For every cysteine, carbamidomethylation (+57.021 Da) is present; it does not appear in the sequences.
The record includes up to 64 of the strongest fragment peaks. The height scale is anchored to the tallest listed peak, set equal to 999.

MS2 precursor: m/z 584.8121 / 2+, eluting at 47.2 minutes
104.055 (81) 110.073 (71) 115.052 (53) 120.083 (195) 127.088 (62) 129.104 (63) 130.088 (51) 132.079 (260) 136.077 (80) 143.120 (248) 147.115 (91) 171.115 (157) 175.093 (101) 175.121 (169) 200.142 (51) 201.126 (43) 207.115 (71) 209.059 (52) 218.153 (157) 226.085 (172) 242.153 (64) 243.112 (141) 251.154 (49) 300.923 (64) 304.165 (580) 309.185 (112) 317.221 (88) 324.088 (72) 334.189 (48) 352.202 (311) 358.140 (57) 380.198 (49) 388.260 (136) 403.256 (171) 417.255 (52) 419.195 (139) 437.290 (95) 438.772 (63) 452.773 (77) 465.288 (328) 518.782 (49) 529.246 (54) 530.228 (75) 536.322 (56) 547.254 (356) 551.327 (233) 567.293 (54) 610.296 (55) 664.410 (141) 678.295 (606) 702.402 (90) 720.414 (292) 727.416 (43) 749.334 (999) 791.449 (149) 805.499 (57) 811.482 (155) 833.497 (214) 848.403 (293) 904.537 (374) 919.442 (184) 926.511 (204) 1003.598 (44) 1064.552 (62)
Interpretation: NQDFLYAVAK (almost certain)
Modified residues: none; Formula: C54H81N13O16; Calculated mass: 1167.5924 Da; Precursor error: +14.7 ppm; Intensity explained: 22%; Bond coverage: 8 of 9; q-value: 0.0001; Protein's organism: Carnobacterium maltaromaticum; Residues the ladder does not order: N1-Q2
Fragment ions: 120.083 [Imm-F]; 129.104 [y1-H2O]; 130.088 [y1-NH3]; 136.077 [Imm-Y]; 147.115 [y1]; 200.142 [y2-H2O]; 201.126 [y2-NH3]; 218.153 [y2]; 226.085 [b2-NH3]; 242.153 [internal-AVA]; 243.112 [b2]; 317.221 [y3]; 358.140 [b3]; 388.260 [y4]; 518.782 [y9-H2O^2+]; 551.327 [y5]; 664.410 [y6]; 811.482 [y7]; 926.511 [y8]

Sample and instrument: Conditions of this sample: material: bacterial cells; medium: meat simulation medium; time: exponential growth phase. Digest: trypsin. Mass spectrometer Q Exactive HF-X, fragmentation HCD.